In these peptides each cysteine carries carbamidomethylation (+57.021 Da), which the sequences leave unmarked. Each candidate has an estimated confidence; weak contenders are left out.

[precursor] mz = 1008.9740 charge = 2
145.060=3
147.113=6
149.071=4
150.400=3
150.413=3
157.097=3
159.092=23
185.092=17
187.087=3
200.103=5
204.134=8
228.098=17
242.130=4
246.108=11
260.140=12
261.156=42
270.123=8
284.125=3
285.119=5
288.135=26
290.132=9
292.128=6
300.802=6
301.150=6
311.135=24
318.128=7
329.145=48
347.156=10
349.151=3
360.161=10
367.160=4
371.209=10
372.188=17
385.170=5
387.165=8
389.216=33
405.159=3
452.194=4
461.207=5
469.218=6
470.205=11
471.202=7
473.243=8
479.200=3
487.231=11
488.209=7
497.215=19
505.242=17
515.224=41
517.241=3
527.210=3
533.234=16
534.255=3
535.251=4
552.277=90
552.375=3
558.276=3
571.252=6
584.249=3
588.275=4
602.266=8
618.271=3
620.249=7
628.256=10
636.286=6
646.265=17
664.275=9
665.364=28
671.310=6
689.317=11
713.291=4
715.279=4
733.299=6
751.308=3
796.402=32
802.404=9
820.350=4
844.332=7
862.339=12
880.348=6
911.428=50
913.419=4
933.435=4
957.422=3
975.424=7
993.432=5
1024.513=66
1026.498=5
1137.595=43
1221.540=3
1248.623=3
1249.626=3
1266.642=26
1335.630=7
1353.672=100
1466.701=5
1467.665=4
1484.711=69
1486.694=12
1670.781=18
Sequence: SGTTWMSEILDMIYQGGK, almost certain
PTMs: none
Theoretical neutral mass: 2015.9332 Da
Precursor mass error: +0.1 ppm
Intensity explained: 75%
From protein: Sulfotransferase 1A1 (Sult1a1, P17988)
Position in protein: 45-62
Organism: Rattus norvegicus
Precursor neutral mass: 2015.933 Da
Matched peaks:
145.060	b2
147.113	y1
159.092	imm. W
204.134	y2
228.098	b3-H2O
246.108	b3
260.140	int TW-CO
261.156	y3
270.123	int TW-H2O
288.135	int TW
290.132	int WM-CO
292.128	int YQ
318.128	int WM
329.145	b4-H2O
347.156	b4
349.151	int YQG
360.161	int LDM
372.188	y4-NH3
389.216	y4
405.159	int WMS
461.207	int MSEI
473.243	int ILDM
505.242	a5
515.224	b5-H2O
533.234	b5
535.251	y5-NH3
552.277	y5
646.265	b6-H2O
664.275	b6
665.364	y6
733.299	b7-H2O
751.308	b7
796.402	y7
862.339	b8-H2O
880.348	b8
911.428	y8
975.424	b9-H2O
993.432	b9
1024.513	y9
1137.595	y10
1221.540	b11
1248.623	y11-H2O
1249.626	y11-H2O iso1
1266.642	y11
1353.672	y12
1466.701	y13-H2O
1484.711	y13
1670.781	y14

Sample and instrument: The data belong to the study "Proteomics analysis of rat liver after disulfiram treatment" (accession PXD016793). The analysed material came from Rattus norvegicus. Experimental condition: strain: Sprague-Dawley; material: liver; treatment: none (standard diet alone); dose: 0 mg/kg body weight; medium: standard diet; time: 12 weeks. Peptides were generated by digestion with trypsin. The peptide ions were fragmented by HCD; the mass spectrometer was Q Exactive.